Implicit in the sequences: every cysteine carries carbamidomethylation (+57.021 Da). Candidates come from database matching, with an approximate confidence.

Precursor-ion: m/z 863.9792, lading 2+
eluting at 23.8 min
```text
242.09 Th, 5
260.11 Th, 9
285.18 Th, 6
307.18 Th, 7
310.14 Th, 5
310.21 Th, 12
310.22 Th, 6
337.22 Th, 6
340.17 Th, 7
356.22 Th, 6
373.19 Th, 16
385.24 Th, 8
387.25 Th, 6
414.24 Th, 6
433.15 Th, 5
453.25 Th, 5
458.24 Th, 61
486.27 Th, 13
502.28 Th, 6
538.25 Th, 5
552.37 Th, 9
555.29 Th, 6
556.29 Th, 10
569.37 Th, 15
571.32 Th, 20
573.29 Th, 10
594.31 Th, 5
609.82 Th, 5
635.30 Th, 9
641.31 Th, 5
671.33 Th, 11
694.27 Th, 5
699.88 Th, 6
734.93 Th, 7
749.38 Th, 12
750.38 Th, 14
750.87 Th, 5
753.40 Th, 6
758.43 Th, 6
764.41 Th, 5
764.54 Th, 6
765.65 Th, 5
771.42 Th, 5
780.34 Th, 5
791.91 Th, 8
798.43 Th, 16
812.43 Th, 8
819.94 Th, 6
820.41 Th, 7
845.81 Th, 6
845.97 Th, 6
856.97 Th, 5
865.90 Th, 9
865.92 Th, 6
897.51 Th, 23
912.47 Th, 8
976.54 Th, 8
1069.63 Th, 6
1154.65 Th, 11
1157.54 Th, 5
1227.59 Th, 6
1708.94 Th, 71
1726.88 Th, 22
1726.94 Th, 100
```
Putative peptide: QMILSGSLVNILPGER (confidence 99%)
Mass error: -0.5 ppm
Matched intensity: 43%
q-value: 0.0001
Precursor neutral mass: 1725.944 Da
Residues whose order the peaks leave open: Q1-M2, G6-L8, N10-I11, P13-R16
Assigned peaks:
```text
242.09 Th, 5 b2-H2O
260.11 Th, 9 b2
285.18 Th, 6 n/a
307.18 Th, 7 n/a
310.14 Th, 5 n/a
310.21 Th, 12 n/a
310.22 Th, 6 n/a
337.22 Th, 6 n/a
340.17 Th, 7 n/a
356.22 Th, 6 n/a
373.19 Th, 16 b3
385.24 Th, 8 n/a
387.25 Th, 6 n/a
414.24 Th, 6 n/a
433.15 Th, 5 n/a
453.25 Th, 5 n/a
458.24 Th, 61 y4
486.27 Th, 13 b4
502.28 Th, 6 n/a
538.25 Th, 5 n/a
552.37 Th, 9 n/a
555.29 Th, 6 b5-H2O
556.29 Th, 10 b5-NH3
569.37 Th, 15 n/a
571.32 Th, 20 y5
573.29 Th, 10 b5
594.31 Th, 5 n/a
609.82 Th, 5 n/a
635.30 Th, 9 n/a
641.31 Th, 5 n/a
671.33 Th, 11 n/a
694.27 Th, 5 n/a
699.88 Th, 6 n/a
734.93 Th, 7 n/a
749.38 Th, 12 n/a
750.38 Th, 14 n/a
750.87 Th, 5 n/a
753.40 Th, 6 n/a
758.43 Th, 6 n/a
764.41 Th, 5 n/a
764.54 Th, 6 n/a
765.65 Th, 5 n/a
771.42 Th, 5 n/a
780.34 Th, 5 n/a
791.91 Th, 8 n/a
798.43 Th, 16 y7
812.43 Th, 8 b8-H2O
819.94 Th, 6 n/a
820.41 Th, 7 n/a
845.81 Th, 6 n/a
845.97 Th, 6 n/a
856.97 Th, 5 n/a
865.90 Th, 9 n/a
865.92 Th, 6 n/a
897.51 Th, 23 y8
912.47 Th, 8 b9-NH3
976.54 Th, 8 n/a
1069.63 Th, 6 n/a
1154.65 Th, 11 y11
1157.54 Th, 5 n/a
1227.59 Th, 6 n/a
1708.94 Th, 71 n/a
1726.88 Th, 22 n/a
1726.94 Th, 100 precursor
```
Probable second peptide in the scan: SAILLAGMFADGTTTVR, charge 2, m/z 862.46; its peaks: b4 385.24, b6 569.37, y7 749.38, y8 820.41

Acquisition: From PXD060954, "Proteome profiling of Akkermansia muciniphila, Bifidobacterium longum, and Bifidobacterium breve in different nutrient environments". Species of origin: Akkermansia muciniphila ATCC BAA-835. Digestion of the proteins employed trypsin. These spectra were measured on timsTOF Pro.